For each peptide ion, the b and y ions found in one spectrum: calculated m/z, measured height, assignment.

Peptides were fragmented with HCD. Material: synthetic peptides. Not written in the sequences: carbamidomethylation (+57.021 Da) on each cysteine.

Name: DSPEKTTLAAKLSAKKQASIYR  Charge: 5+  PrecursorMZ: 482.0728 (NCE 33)
632.872 (999) [y11(2+)]
576.330 (908) [y10(2+)]
512.307 (674) [y14(3+)]
203.066 (597) [b2]
609.336 (590) [y5]
737.394 (565) [y6]
538.298 (438) [y4]
175.119 (370) [y1]
338.182 (343) [y2]
550.002 (309) [y15(3+)]
433.248 (284) [y7(2+)]
464.949 (250) [y12(3+)]
696.920 (248) [y12(2+)]
660.065 (244) [y18(3+)]
732.438 (238) [y13(2+)]
865.489 (231) [y7]
488.628 (227) [y13(3+)]
767.957 (223) [y14(2+)]
617.367 (184) [y17(3+)]
451.266 (182) [y3]
497.296 (168) [y8(2+)]
532.814 (163) [y9(2+)]
925.547 (131) [y17(2+)]
583.684 (120) [y16(3+)]
875.023 (99) [y16(2+)]
703.079 (98) [y19(3+)]
824.499 (94) [y15(2+)]
422.251 (81) [y11(3+)]
571.806 (54) [b11(2+)]
1151.653 (53) [y10]
384.556 (36) [y10(3+)]
993.584 (26) [y8]
269.653 (25) [y4(2+)]
1264.737 (19) [y11]
369.201 (19) [y6(2+)]

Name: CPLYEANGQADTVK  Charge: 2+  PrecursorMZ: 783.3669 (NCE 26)
371.175 (999) [b3]
1032.496 (975) [y10]
1195.559 (781) [y11]
903.453 (646) [y9]
534.238 (380) [b4]
703.352 (358) [y13(2+)]
832.416 (296) [y8]
663.281 (274) [b5]
718.373 (267) [y7]
258.091 (208) [b2]
1308.643 (193) [y12]
147.113 (175) [y1]
734.318 (153) [b6]
347.229 (131) [y3]
533.293 (104) [y5]
462.256 (103) [y4]
654.825 (52) [y12(2+)]
246.181 (39) [y2]
848.361 (35) [b7]

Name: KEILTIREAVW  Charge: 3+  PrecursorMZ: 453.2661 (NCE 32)
205.097 (999) [y1]
527.816 (537) [b9(2+)]
492.298 (244) [b8(2+)]
1054.625 (190) [b9]
371.229 (156) [b3]
258.145 (104) [b2]
484.313 (87) [b4]
660.346 (83) [y5]
983.588 (58) [b8]
577.351 (55) [b10(2+)]
427.777 (53) [b7(2+)]
585.361 (43) [b5]
304.166 (31) [y2]
698.445 (27) [b6]

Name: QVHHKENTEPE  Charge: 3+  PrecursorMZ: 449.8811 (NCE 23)
245.113 (999) [y2]
552.265 (596) [b9(2+)]
148.060 (72) [y1]
600.791 (52) [b10(2+)]

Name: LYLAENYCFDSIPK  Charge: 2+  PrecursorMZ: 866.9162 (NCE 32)
277.155 (999) [b2]
244.166 (723) [y2]
390.239 (212) [b3]
1343.594 (125) [y11]
444.282 (110) [y4]
866.408 (101) [y7]
1143.514 (85) [y9]
1272.557 (84) [y10]
1029.471 (67) [y8]
147.113 (66) [y1]
559.309 (57) [y5]
706.377 (56) [y6]
1456.678 (51) [y12]
357.250 (47) [y3]
867.425 (38) [b7]
461.276 (33) [b4]
590.318 (10) [b5]
704.361 (9) [b6]
515.239 (7) [y8(2+)]
1619.741 (4) [y13]
572.261 (3) [y9(2+)]
433.707 (2) [y7(2+)]
1027.455 (2) [b8]
728.842 (2) [y12(2+)]
1289.551 (2) [b10]

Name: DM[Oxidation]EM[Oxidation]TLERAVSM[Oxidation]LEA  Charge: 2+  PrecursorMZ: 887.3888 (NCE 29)
1208.529 (999) [b10]
555.234 (579) [b9(2+)]
721.802 (379) [b12(2+)]
604.768 (361) [b10(2+)]
648.284 (342) [b11(2+)]
263.070 (318) [b2]
392.112 (295) [b3]
332.182 (285) [y3]
566.249 (232) [y5]
1109.460 (230) [b9]
1021.498 (159) [y9]
539.148 (157) [b4]
519.715 (152) [b8(2+)]
892.456 (151) [y8]
1295.561 (142) [b11]
778.344 (134) [b13(2+)]
479.217 (116) [y4]
1235.630 (114) [y11]
1038.423 (111) [b8]
1134.582 (111) [y10]
219.098 (77) [y2]
1442.596 (65) [b12]
640.195 (58) [b5]
882.322 (53) [b7]
753.279 (52) [b6]
842.865 (39) [b14(2+)]

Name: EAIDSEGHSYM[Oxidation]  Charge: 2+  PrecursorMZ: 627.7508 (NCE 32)
941.331 (999) [y8]
201.087 (683) [b2]
826.304 (545) [y7]
166.053 (462) [y1]
610.229 (361) [y5]
1054.415 (197) [y9]
553.208 (177) [y4]
739.272 (158) [y6]
329.117 (78) [y2]
416.149 (76) [y3]
314.171 (45) [b3]
839.353 (37) [b8]
926.385 (32) [b9]
527.711 (28) [y9(2+)]
429.198 (22) [b4]